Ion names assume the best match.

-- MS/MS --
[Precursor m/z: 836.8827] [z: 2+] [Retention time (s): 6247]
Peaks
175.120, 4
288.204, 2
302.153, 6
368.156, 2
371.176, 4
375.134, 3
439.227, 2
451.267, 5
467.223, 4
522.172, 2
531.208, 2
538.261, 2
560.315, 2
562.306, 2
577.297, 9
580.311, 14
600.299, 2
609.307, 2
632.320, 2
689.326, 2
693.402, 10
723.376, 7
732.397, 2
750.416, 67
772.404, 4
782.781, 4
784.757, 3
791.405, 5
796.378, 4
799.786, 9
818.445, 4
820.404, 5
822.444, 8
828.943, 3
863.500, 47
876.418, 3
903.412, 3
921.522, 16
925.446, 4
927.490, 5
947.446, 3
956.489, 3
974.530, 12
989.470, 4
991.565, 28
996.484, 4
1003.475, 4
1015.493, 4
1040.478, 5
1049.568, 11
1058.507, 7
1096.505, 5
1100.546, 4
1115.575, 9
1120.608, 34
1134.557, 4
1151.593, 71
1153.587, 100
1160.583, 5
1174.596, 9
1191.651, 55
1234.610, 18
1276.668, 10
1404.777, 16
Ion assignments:
  175.120 y1 +R
  288.204 y2 +I
  451.267 y3 +Y
  580.311 y4 +E
  693.402 y5 +I
  750.416 y6 +G
  863.500 y7 +L
  991.565 y8 +Q
  1151.593 y9 +C[+57.0215]
  375.134 b3 +VDC[+57.0215]
  522.172 b4 +M[+15.9949]
  562.306 y4-H2O
  974.530 y8-NH3
  1134.557 y9-NH3
Best match: VDC[+57.0215]M[+15.9949]C[+57.0215]QLGIEYIR (very strong)
Chemical formula: C69H113N19O23S3; Monoisotopic mass: 1671.7419 Da; Error: +5.4 ppm; Matched intensity: 38%; Source protein: Uncharacterized protein (BN1205_053590, B9QHJ0); Protein positions: 91-103; Organism: Toxoplasma gondii; Measured neutral mass: 1671.751 Da

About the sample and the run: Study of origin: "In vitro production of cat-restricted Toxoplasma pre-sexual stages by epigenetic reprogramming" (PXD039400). The study covers Homo sapiens and Toxoplasma gondii RH. Sample conditions: strain: RH AP2XII-1 mAID / AP2XI-2 mAID; material: infected human foreskin fibroblast cells; genotype: AP2XII-1 and AP2XI-2 conditional double knockdown (auxin-inducible degron); treatment: indole-3-acetic acid (AP2 depletion); time: 48 h; medium: DMEM with 10% fetal bovine serum. The sample was digested using trypsin. The instrument used was Q Exactive HF.